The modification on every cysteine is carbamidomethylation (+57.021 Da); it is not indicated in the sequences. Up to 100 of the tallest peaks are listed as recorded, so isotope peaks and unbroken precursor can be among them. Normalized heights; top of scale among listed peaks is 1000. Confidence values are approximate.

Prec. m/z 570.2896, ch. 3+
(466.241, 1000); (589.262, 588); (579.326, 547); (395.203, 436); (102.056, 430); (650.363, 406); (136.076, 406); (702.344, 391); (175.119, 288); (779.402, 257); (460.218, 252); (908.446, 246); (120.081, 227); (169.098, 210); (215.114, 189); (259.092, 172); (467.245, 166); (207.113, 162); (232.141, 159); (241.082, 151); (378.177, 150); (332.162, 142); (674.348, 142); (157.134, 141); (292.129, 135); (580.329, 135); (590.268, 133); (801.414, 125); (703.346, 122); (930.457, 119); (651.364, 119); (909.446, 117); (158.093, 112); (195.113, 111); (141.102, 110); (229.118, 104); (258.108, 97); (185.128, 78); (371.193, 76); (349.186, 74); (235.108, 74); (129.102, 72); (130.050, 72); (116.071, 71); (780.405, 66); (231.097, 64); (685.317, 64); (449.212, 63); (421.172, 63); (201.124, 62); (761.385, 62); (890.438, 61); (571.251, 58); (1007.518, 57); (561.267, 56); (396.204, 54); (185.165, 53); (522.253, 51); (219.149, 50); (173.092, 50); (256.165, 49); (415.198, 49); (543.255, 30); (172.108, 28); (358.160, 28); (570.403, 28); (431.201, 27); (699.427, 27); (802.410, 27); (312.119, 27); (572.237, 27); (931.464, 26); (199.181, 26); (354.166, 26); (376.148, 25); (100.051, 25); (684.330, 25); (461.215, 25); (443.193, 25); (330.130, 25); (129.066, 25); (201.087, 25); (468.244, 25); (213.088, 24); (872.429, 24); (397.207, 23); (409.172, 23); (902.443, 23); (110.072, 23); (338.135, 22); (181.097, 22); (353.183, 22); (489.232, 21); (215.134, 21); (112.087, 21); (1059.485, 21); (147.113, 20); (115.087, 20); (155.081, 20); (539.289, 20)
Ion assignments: 175.119: y1, 232.141: y2, 395.203: y3, 466.241: y4, 579.326: y5, 650.363: y6, 779.402: y7, 908.446: y8, 1007.518: y9, 169.098: b2, 332.162: b3, 460.218: b4, 589.262: b5, 702.344: b6, 801.414: b7, 930.457: b8, 158.093: y1-NH3, 215.114: y2-NH3, 378.177: y3-NH3, 449.212: y4-NH3, 890.438: y8-H2O, 443.193: b4-NH3, 572.237: b5-NH3, 684.330: b6-H2O, 685.317: b6-NH3, 141.102: a2, 561.267: a5, 674.348: a6, 157.134: int AI-CO, 173.092: int EA-CO, 185.128: int AI, 201.087: int EA, 201.124: int VE-CO, 207.113: int AY-CO, 229.118: int VE, 231.097: int EE-CO, 235.108: int AY, 241.082: int EE-H2O, 256.165: int AIA, 258.108: int QE, 259.092: int EE, 292.129: int YQ, 312.119: int EEA-H2O, 330.130: int EEA, 353.183: int QEL-H2O, 358.160: int VEE, 371.193: int QEL, 421.172: int YQE, 102.056: imm. E, 112.087: imm. R-NH3, 136.076: imm. Y, 396.204: y3 isotope, 397.207: y3 2nd isotope, 467.245: y4 isotope, 468.244: y4 2nd isotope, 580.329: y5 isotope, 590.268: b5 isotope, 651.364: y6 isotope, 703.346: b6 isotope, 780.405: y7 isotope, 802.410: b7 isotope, 909.446: y8 isotope, 931.464: b8 isotope
ID: PAYQELVEEAIAYGR
Confidence in the match: 99%
Modifications: none | Calculated mass: 1707.8468 Da | Precursor error: +0.1 ppm | Explained intensity: 86% | From protein: Transaldolase (TALDO1, P37837) | Species: Homo sapiens | Stretches of unproven order: P1-A2

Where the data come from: The sample was taken from Homo sapiens. Recorded for this sample: material: peripheral blood mononuclear cells; treatment: inflammatory stimulation; extract: cytoplasmic protein fraction; method: Q Exactive, shotgun LC-MS/MS. Fragmentation used: HCD.